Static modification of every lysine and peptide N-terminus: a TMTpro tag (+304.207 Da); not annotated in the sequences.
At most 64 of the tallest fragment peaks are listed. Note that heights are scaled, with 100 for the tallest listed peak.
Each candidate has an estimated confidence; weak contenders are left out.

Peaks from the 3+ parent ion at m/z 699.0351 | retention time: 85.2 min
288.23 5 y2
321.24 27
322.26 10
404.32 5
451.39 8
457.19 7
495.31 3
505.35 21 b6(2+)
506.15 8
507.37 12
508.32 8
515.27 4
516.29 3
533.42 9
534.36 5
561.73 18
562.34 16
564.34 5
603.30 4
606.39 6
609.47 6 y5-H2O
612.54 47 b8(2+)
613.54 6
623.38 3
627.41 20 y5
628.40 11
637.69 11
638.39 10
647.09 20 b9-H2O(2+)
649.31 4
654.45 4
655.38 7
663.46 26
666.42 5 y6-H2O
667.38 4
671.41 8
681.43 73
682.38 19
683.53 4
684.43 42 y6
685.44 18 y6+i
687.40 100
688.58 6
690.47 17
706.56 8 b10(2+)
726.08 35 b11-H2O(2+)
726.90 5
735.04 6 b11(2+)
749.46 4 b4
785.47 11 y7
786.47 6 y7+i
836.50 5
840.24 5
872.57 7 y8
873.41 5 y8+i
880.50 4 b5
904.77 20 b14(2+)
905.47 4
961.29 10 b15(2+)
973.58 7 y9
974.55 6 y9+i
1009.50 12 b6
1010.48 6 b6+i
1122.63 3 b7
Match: TDDIMEITSTGPLEIR (confidence 90%)
Modifications: only the fixed ones
Monoisotopic mass: 2094.0839 Da
Error: -0.2 ppm
Backbone bonds with an ion: 10 of 15
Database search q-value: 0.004
Species: Drosophila melanogaster
Neutral mass: 2094.083 Da

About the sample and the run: Sample origin: Drosophila melanogaster. Sample details: material: larval brain; extract: streptavidin pull-down of biotinylated proteins. Cleaved with trypsin. Data were collected with CID fragmentation on Orbitrap Fusion Lumos. Fragment masses are of low resolution, good to about 0.5 m/z.